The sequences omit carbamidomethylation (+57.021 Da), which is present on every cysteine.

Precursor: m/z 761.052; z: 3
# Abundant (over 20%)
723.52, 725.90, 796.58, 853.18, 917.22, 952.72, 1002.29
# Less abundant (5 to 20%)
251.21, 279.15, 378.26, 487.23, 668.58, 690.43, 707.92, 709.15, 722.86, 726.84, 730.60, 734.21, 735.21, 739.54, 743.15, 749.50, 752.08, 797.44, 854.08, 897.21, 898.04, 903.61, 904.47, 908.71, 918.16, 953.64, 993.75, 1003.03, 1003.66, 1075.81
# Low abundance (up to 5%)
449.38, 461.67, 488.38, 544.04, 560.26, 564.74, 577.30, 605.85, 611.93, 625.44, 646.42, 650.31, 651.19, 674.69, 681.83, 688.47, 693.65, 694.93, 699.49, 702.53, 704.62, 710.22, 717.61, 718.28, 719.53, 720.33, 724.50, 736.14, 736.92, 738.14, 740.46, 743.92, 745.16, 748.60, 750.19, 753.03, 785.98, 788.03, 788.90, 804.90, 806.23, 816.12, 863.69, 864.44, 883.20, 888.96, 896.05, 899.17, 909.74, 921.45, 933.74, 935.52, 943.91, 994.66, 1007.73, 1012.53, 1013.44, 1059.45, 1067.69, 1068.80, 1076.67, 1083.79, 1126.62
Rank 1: MFVAQINDIYLNHQNYLGK - secure
Molecular formula: C104H157N27O29S | Theoretical neutral mass: 2280.1361 Da | Share of listed intensity explained: 46% | Stretches of unproven order: D8-I9, L11-K19
Fragment matches:
251.21	a2
279.15	b2
378.26	b3
449.38	b4
544.04	y9++
577.30	b5
625.44	y10++
668.58	y17+++
690.43	b6
739.54	y12++
796.58	y13++
853.18	y14++
917.22	y15++
952.72	y16++
1002.29	y17++
1075.81	y18++

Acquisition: Sample species: Eubacterium limosum. Recorded for this sample: strain: ATCC 8486; material: cells; medium: defined medium with 50 mM proline betaine; treatment: growth substrate proline betaine. Protein cleavage by trypsin. MS/MS acquired on Orbitrap Fusion. Fragment masses are of low resolution, good to about 0.5 m/z.